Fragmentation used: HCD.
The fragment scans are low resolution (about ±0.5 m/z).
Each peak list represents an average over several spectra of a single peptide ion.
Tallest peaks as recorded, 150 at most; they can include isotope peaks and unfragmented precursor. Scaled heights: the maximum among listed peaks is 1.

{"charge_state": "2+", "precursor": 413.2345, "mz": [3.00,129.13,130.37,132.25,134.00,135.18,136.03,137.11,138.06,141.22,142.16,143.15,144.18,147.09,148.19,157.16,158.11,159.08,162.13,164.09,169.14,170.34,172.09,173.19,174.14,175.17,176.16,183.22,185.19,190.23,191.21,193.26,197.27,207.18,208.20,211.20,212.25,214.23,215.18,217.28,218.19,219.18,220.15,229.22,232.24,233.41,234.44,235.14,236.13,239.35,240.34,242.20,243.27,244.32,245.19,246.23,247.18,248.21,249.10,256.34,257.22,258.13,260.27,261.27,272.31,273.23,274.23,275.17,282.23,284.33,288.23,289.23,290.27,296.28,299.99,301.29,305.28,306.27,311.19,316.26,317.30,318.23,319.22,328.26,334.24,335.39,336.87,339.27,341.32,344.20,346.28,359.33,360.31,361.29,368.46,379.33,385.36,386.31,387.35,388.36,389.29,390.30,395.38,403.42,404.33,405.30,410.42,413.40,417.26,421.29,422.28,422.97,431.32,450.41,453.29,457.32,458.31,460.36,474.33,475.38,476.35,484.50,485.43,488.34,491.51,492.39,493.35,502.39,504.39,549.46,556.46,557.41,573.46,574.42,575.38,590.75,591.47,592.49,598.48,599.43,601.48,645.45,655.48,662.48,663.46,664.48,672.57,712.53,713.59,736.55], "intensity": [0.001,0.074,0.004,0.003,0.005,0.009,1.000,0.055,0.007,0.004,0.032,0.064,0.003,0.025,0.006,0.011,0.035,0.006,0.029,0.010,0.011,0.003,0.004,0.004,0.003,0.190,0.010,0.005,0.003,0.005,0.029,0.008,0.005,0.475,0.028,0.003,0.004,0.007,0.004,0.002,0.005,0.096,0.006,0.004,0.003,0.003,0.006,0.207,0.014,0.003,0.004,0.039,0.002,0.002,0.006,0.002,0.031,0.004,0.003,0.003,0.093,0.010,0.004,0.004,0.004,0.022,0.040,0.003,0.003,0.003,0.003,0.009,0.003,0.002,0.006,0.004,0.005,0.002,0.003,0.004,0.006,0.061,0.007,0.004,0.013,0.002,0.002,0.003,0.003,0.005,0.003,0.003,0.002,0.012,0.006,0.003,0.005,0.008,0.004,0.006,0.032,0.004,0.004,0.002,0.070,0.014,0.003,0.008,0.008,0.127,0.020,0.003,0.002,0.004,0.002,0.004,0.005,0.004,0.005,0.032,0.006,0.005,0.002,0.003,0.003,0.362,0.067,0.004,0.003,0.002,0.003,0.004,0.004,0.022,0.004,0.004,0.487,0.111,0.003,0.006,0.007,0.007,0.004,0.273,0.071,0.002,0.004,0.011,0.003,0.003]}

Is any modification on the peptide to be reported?
None.

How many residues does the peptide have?
The peptide is 7 residues long.

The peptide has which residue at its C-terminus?
Arginine, symbol R.

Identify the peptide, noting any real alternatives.
YAVAFVR (0.99)

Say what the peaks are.
mz,ion
158.11,y1-17
175.17,y1
207.18,a2
235.14,b2
257.22,y2-17
274.23,y2
421.29,y3
422.28,y3 iso1
475.38,y4-17
476.35,y4-17 iso1
492.39,y4
493.35,y4 iso1
574.42,y5-17
575.38,y5-17 iso1
591.47,y5
592.49,y5 iso1
662.48,y6
663.46,y6 iso1

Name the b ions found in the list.
b2.

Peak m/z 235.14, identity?
Ion: b2. m/z: 235.14. Corresponds to the first 2 residues (YA), charge 1+.